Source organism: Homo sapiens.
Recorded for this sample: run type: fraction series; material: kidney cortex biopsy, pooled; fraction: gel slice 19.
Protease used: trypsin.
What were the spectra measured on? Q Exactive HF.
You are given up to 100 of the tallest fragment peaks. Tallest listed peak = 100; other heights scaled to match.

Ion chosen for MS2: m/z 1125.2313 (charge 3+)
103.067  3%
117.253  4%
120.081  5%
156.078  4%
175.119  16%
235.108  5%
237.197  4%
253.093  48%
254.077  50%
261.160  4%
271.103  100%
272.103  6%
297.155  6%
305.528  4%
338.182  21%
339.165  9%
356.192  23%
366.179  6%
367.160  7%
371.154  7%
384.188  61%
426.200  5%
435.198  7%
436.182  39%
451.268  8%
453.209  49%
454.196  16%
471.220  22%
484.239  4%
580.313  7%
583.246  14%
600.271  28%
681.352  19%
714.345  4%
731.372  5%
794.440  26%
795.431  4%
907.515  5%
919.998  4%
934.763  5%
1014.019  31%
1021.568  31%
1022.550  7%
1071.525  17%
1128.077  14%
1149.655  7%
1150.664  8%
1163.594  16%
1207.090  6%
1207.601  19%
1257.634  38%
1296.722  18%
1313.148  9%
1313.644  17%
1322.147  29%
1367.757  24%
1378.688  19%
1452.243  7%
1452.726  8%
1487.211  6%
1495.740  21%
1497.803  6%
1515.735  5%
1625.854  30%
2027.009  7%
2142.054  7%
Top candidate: [Acetyl]-NNLSFIETSALDSTNVEEAFKNILTEIYR, favoured, 80%
Peak annotations:
  175.119 y1+ +R
  338.182 y2+ +Y
  451.268 y3+ +I
  580.313 y4+ +E
  681.352 y5+ +T
  794.440 y6+ +L
  907.515 y7+ +I
  1021.568 y8+ +N
  1149.655 y9+ +K
  1296.722 y10+ +F
  1367.757 y11+ +A
  1625.854 y13+ +EE
  919.998 y15++ +NV
  2027.009 y17+ +ST
  1014.019 y17++
  2142.054 y18+ +D
  1071.525 y18++
  1128.077 y19++ +L
  1163.594 y20++ +A
  1257.634 y22++ +TS
  1322.147 y23++ +E
  1378.688 y24++ +I
  1452.243 y25++ +F
  1495.740 y26++ +S
  271.103 b2+ +[Acetyl]-NN
  384.188 b3+ +L
  471.220 b4+ +S
  731.372 b6+ +FI
  1313.148 y23-H2O++
  1313.644 y23-NH3++
  1487.211 y26-NH3++
  253.093 b2-H2O+
  254.077 b2-NH3+
  366.179 b3-H2O+
  367.160 b3-NH3+
  453.209 b4-H2O+
  454.196 b4-NH3+
  600.271 b5-H2O+
  714.345 b6-NH3+
  356.192 a3+
  235.108 SF internal
  261.160 FI internal
  120.081 imm. F
  1150.664 y9+ isotope